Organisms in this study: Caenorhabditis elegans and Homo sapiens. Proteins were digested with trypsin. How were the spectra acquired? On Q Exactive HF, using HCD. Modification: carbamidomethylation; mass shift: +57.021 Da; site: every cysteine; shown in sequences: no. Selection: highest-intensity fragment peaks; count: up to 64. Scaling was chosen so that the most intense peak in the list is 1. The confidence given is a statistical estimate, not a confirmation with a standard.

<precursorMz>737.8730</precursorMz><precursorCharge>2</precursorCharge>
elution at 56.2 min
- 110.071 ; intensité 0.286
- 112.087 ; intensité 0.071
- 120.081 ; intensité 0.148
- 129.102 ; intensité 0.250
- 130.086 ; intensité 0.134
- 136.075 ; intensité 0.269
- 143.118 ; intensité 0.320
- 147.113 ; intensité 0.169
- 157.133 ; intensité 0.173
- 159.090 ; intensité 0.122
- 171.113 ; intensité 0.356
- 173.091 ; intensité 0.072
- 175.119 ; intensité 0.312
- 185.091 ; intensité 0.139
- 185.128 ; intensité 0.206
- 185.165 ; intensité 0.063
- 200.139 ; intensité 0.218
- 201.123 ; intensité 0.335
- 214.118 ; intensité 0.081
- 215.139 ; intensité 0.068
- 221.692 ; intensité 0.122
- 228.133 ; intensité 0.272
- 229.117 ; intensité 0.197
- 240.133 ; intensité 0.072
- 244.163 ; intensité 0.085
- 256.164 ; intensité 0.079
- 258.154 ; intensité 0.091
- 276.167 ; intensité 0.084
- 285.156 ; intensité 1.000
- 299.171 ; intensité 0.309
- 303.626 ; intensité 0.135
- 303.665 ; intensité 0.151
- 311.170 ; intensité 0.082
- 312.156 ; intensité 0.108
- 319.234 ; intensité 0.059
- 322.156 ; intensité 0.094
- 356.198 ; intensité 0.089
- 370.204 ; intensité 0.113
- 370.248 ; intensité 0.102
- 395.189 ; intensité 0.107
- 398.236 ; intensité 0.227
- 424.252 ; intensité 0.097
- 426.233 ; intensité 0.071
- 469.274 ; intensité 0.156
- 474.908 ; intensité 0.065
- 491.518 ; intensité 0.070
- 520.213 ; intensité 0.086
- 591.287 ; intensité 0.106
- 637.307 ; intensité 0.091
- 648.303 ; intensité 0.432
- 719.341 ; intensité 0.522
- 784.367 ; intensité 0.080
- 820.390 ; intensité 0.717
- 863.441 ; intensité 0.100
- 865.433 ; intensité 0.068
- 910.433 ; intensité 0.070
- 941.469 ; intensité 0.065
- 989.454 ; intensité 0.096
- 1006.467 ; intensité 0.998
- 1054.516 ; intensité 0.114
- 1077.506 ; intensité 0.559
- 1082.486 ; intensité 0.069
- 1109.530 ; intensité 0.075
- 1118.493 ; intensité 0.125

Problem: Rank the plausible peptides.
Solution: AVNLAWTAGNSNTR, confident, 99%

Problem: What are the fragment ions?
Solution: [(112.09, "imm(R-NH3)"), (143.12, "a2"), (157.13, "internal LA-CO"), (159.09, "imm(W)"), (171.11, "b2"), (173.09, "internal TA"), (175.12, "y1"), (185.13, "internal LA"), (200.14, "internal NL-CO"), (214.12, "internal VN"), (228.13, "internal NL"), (258.15, "y2-H2O"), (276.17, "y2"), (285.16, "b3"), (299.17, "internal NLA"), (398.24, "b4"), (469.27, "b5"), (591.29, "y5"), (648.30, "y6"), (719.34, "y7"), (820.39, "y8"), (1006.47, "y9"), (1077.51, "y10")]

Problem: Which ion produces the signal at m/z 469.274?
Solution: The annotation at m/z 469.274 is b5, which stands for the first 5 residues (AVNLA), charge 1+.

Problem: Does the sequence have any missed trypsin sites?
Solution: Count: 0.

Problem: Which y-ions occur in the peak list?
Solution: y1, y2, y5, y6, y7, y8, y9 and y10.

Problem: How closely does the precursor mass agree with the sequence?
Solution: From the calculated m/z, 737.8735, an error of -0.7 ppm follows.